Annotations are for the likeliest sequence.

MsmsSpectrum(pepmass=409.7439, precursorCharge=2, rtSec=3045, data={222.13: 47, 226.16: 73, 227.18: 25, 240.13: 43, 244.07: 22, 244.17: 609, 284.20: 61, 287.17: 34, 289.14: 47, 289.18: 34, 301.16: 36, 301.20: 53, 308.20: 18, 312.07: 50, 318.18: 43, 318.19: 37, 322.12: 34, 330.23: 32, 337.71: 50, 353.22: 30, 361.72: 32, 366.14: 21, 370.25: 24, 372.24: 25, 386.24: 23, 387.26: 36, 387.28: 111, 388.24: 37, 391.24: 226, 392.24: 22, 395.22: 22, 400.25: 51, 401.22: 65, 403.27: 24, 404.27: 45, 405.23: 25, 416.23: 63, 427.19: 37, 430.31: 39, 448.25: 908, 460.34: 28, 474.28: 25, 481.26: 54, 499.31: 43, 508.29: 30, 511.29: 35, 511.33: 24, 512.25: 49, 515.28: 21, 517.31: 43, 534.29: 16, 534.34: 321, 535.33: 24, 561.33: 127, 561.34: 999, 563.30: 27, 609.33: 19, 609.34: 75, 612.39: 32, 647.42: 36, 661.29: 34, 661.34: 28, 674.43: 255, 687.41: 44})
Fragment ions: 226.16 y2-H2O, 240.13 b3-H2O, 244.17 y2, 284.20 ILG internal, 318.18 LGF internal, 337.71 y6²⁺, 353.22 b4-H2O, 391.24 y3, 448.25 y4, 561.34 y5, 674.43 y6
Peptide call: GSILGFPK - 99%
Bond coverage: 5 of 7
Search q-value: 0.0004
Observed mass: 817.473 Da
Order taken from the database: G1-S2, P7-K8

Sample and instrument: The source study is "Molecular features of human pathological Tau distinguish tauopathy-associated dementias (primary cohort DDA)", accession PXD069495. Organism: Homo sapiens. Sample conditions: material: cerebral cortex; clinical group: Alzheimer disease; extract: sarkosyl-insoluble fraction. Proteolysis: trypsin. Measured on timsTOF Pro.